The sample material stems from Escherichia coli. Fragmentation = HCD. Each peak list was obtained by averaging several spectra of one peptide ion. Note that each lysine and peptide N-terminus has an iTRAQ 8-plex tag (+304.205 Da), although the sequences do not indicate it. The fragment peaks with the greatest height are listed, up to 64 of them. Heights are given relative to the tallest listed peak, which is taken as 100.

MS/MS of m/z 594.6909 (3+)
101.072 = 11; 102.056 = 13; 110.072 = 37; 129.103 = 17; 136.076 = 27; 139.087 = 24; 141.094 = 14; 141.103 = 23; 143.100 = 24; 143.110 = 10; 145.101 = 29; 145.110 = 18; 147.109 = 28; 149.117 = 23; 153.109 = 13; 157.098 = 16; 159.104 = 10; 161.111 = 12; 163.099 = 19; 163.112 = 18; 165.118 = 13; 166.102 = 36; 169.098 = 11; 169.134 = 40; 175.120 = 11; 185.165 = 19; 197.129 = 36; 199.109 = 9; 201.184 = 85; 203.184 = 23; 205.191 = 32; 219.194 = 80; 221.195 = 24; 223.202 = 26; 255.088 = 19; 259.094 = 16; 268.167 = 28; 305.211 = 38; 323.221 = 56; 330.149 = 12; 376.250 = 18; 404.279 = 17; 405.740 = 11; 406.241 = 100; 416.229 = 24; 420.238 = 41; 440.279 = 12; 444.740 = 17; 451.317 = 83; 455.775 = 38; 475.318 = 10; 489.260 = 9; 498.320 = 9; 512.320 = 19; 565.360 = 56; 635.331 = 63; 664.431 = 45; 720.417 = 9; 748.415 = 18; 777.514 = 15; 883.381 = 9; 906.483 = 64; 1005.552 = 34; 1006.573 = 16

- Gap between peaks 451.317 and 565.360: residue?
  The separation is 114.043, consistent with asparagine (N) at residue mass 114.043.

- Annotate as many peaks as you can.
  y1 at 451.32 | y2 at 565.36 | y3 at 664.43 | y4 at 777.51 | b1 at 420.24 | b3 at 635.33 | b4 at 748.42 | b6 at 906.48 | b7 at 1005.55 | a4 at 720.42 | tag ion at 305.21

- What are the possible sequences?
  N(deam)TNITGVIVNK
Conf.: very likely